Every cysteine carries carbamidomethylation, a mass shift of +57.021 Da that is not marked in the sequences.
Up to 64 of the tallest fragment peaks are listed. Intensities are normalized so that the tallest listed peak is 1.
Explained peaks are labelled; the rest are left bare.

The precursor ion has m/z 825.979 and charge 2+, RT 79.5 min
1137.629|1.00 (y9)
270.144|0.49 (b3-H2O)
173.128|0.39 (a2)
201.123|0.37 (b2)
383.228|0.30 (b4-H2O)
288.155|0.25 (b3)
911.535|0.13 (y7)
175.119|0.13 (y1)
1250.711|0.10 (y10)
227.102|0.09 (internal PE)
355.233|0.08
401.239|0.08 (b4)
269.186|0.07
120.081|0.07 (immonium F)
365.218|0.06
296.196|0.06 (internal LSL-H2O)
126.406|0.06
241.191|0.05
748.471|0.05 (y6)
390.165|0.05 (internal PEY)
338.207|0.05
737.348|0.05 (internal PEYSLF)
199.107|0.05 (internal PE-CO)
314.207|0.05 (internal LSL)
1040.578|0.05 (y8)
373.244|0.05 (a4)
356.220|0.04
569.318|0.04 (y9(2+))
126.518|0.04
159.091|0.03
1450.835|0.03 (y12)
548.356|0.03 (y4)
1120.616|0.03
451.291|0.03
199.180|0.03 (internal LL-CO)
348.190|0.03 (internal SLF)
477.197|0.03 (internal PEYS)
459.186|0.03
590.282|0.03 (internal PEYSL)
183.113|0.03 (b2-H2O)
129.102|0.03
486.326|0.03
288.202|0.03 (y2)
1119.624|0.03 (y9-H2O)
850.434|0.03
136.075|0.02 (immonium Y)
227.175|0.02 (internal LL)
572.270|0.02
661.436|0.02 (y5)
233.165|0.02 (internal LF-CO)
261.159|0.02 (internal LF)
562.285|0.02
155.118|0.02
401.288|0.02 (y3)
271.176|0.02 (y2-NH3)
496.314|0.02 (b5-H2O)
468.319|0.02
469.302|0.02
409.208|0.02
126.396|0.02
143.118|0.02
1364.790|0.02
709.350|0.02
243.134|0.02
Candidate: SLSLLPEYSLFILR
ID confidence: very high
PTMs: none; Molecular formula: C79H127N17O21; Cleavages seen: 12 of 13; Protein match: Uncharacterized protein YkgG (ykgG, P77433); Taxon: Escherichia coli; Residues the ladder does not order: S1-L2

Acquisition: The origin of the sample is Escherichia coli. Protein digestion was performed with trypsin. Recorded with HCD fragmentation (instrument: Q Exactive).